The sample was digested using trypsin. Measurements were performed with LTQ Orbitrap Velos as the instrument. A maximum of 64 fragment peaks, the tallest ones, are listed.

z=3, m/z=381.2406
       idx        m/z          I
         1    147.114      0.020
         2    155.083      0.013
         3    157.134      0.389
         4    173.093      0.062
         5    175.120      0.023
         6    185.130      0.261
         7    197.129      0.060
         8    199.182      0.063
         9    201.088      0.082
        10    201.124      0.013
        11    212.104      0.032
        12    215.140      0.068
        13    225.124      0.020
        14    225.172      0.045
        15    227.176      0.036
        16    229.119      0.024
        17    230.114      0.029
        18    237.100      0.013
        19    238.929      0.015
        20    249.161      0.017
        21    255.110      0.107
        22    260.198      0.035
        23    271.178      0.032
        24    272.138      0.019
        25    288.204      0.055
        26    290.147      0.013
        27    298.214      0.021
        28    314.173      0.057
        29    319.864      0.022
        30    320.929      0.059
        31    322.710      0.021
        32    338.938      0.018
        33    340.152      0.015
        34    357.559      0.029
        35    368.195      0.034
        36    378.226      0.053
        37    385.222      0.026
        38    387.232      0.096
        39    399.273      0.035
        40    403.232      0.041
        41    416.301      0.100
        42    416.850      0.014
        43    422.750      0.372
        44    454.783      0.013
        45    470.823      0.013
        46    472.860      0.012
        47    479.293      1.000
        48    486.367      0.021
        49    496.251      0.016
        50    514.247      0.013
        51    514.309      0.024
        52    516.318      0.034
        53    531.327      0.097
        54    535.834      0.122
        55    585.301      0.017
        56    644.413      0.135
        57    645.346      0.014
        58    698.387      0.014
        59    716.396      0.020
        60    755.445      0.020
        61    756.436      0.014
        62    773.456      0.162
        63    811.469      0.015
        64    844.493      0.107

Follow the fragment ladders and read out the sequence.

The neutral mass of the precursor (m/z 381.2406, 3+) is 1140.700 Da.

y series, C-terminal residue first, counted from water plus a proton (19.018):
y1 147.114: +128.096 = K
y2 260.198: +113.084 = L/I
y3 416.301: +156.103 = R
y4 531.327: +115.026 = D
y5 644.413: +113.086 = L/I
y6 773.456: +129.043 = E
y7 844.493: +71.037 = A
Step from the last y ion to MH+: 297.21 = an unassigned stretch

Reading from the N-terminal end, the b series starts at a proton (1.007):
b2 185.130: +184.123 = maybe A + L/I; order not shown
b3 298.214: +113.084 = L/I

Putting the steps together: {184.123}LAELDRLK. This is not a full sequence. Read L as L or I.

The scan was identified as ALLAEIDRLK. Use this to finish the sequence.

184.123 = AL (calculated 184.121)
Whole peptide: calculated 1140.687 Da, measured 1140.700.

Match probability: 99%
Labelled peaks:
479.293: y(8)^2
157.134: a(2)
422.750: y(7)^2
185.130: b(2)
773.456: y(6)
644.413: y(5)
535.834: y(9)^2
844.493: y(7)
416.301: y(3)
531.327: y(4)
387.232: y(6)^2
201.088: internal AE
199.182: internal LL-28
173.093: internal AE-28
314.173: internal LAE
378.226: y(6)-18^2
227.176: internal LL
399.273: y(3)-17
260.198: y(2)
357.559: y(9)^3
385.222: internal IDR
229.119: internal ID
319.864: y(8)^3
298.214: b(3)
322.710: y(5)^2
147.114: y(1)
755.445: y(6)-18
272.138: internal DR
756.436: y(6)-17
201.124: internal ID-28